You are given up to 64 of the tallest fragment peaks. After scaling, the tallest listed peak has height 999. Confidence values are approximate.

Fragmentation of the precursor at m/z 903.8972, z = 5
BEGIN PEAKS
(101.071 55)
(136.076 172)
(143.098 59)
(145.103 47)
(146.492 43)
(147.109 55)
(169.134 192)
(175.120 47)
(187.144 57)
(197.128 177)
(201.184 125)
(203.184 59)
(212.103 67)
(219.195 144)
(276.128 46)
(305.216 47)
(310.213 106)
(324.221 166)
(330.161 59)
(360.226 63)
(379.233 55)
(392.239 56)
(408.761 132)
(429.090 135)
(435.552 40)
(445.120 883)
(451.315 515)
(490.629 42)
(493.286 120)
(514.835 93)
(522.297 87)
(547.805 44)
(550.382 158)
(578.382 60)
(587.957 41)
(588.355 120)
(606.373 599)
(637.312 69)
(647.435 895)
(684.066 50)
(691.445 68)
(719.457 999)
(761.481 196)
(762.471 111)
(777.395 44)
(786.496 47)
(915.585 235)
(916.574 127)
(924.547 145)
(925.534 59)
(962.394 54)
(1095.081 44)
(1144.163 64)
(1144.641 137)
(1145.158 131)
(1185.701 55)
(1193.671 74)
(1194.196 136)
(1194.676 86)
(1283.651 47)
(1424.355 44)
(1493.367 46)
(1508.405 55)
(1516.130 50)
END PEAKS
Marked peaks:
451.315,y1 +K(+304.21)
550.382,y2 +V
647.435,y3 +P
324.221,y3(2+)
761.481,y4 +N
924.547,y5 +Y
392.239,b1 +(+304.21)-S
493.286,b2 +T
606.373,b3 +L
719.457,b4 +I
915.585,b6 +PV
1144.163,b19(2+)
1193.671,b20(2+) +V
588.355,b3-H2O
578.382,a3
169.134,int(PV-CO)
197.128,int(PV)
212.103,int(NP)
276.128,int(FQ)
310.213,int(IPV)
330.161,int(LTD)
522.297,int(PPEVV)
101.071,immonium Q
136.076,immonium Y
305.216,cleaved tag
762.471,y4 iso1
916.574,b6 iso1
Suggested sequence: (+304.21)-STLIPVLSSVQNLAHPPEVVLTDFQTLDGSQYNPVK(+304.21)
Confidence: 0.90
Formula: C190[13C]14H328N50[15N]2O62
Monoisotopic mass: 4514.4522 Da
Precursor mass error: -0.6 ppm
Matched intensity: 63%
Bonds covered: 12 of 35
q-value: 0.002
From protein: Bifunctional coenzyme A synthase (Coasy, Q5XIA5)
Protein positions: 94-129
Precursor neutral mass: 4514.450 Da
Order taken from the database: P5-V6, L7-V19, L21-Q31

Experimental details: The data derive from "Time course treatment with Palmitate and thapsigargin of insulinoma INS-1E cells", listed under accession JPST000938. The biological source of the sample is Rattus rattus. The sample: material: INS-1E insulinoma cells; strain: INS-1E. Digestion of the proteins employed trypsin. Note that the data were acquired on LTQ Orbitrap Velos with HCD fragmentation.